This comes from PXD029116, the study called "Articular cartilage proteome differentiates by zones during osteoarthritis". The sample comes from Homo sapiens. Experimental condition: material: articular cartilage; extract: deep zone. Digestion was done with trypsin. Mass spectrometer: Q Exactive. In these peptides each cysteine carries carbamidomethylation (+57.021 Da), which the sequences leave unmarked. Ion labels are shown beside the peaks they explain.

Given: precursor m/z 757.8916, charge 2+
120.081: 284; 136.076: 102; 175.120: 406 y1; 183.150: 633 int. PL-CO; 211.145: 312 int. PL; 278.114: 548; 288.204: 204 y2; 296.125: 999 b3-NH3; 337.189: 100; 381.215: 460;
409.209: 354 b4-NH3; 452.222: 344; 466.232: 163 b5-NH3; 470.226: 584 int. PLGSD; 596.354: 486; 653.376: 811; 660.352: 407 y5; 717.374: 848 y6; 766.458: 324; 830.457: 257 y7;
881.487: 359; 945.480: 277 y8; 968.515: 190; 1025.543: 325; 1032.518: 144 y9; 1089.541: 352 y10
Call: QSPLGSDLGP(ox)QMLR
Estimated probability: 55%
Alternatives: QSPLGSDLGPQM(ox)LR (40%)
Observed mass: 1513.769 Da